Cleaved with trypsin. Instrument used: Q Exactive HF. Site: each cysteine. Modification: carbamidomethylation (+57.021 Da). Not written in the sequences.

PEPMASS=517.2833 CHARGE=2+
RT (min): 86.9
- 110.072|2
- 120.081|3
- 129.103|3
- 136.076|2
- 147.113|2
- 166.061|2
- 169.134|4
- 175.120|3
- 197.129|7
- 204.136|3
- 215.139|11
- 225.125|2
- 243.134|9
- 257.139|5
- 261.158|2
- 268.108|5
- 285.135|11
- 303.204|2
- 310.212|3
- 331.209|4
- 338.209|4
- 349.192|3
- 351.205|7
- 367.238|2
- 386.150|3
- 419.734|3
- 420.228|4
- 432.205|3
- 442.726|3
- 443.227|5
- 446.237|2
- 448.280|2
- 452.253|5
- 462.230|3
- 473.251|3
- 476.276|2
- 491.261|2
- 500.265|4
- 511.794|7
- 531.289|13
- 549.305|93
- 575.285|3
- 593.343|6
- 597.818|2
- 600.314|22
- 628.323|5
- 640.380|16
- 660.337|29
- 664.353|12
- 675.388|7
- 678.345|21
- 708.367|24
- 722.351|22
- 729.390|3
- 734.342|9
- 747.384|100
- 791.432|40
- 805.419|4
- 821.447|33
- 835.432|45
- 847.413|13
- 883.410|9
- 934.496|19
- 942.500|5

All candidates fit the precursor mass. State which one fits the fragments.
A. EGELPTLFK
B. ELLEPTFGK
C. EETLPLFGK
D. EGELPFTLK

B, namely ELLEPTFGK. Ion matches (b and y): 1 for A, 8 for B, 3 for C and 1 for D.

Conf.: high
Marked peaks: y1 at 147.113, y2 at 204.136, y3 at 351.205, y4 at 452.253, y5 at 549.305, y6 at 678.345, y7 at 791.432, b2 at 243.134, y1-H2O at 129.103, y5-H2O at 531.289, y6-H2O at 660.337, b2-H2O at 225.125, b3-H2O at 338.209, a2 at 215.139, imm F at 120.081